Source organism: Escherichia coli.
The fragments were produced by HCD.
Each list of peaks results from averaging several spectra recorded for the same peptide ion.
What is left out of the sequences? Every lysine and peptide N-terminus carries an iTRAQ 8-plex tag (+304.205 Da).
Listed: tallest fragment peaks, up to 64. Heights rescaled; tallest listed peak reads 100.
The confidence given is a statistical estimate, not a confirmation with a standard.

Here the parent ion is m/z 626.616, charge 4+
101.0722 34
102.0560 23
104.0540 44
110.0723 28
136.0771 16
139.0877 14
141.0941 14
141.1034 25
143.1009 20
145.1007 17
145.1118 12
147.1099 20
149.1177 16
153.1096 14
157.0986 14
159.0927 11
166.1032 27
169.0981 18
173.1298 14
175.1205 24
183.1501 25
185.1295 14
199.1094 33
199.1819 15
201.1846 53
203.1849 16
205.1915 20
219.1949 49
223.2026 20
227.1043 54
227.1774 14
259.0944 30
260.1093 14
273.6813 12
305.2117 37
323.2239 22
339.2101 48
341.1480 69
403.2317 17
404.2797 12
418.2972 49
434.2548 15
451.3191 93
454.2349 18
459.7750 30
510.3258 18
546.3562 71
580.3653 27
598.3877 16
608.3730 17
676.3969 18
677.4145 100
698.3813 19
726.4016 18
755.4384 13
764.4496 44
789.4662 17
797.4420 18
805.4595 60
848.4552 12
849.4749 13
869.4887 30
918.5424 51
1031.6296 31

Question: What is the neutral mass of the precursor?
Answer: It is 2502.435 Da, since (m/z − 1.00728) × 4 gives that value.

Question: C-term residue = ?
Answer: Lysine [K].

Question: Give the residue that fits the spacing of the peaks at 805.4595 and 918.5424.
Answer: The match is leucine or isoleucine (L/I): gap 113.0829, residue mass 113.0841.

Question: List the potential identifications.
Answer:
1) LQMQLIIAAPENISPEK (firm, 99%)

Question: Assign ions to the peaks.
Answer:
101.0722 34 imm(Q)
102.0560 23 imm(E)
104.0540 44 imm(M)
110.0723 28 ?
136.0771 16 ?
139.0877 14 ?
141.0941 14 ?
141.1034 25 ?
143.1009 20 ?
145.1007 17 ?
145.1118 12 ?
147.1099 20 ?
149.1177 16 ?
153.1096 14 ?
157.0986 14 ?
159.0927 11 ?
166.1032 27 ?
169.0981 18 ?
173.1298 14 ?
175.1205 24 ?
183.1501 25 ?
185.1295 14 ?
199.1094 33 ?
199.1819 15 ?
201.1846 53 ?
203.1849 16 ?
205.1915 20 ?
219.1949 49 ?
223.2026 20 ?
227.1043 54 ?
227.1774 14 ?
259.0944 30 ?
260.1093 14 ?
273.6813 12 ?
305.2117 37 tag ion
323.2239 22 ?
339.2101 48 y3^2+
341.1480 69 internal PEN
403.2317 17 ?
404.2797 12 ?
418.2972 49 b1
434.2548 15 ?
451.3191 93 y1
454.2349 18 internal PENI
459.7750 30 ?
510.3258 18 ?
546.3562 71 b2
580.3653 27 y2
598.3877 16 ?
608.3730 17 ?
676.3969 18 ?
677.4145 100 ?
698.3813 19 ?
726.4016 18 ?
755.4384 13 ?
764.4496 44 y4
789.4662 17 ?
797.4420 18 ?
805.4595 60 b4
848.4552 12 ?
849.4749 13 ?
869.4887 30 ?
918.5424 51 b5
1031.6296 31 b6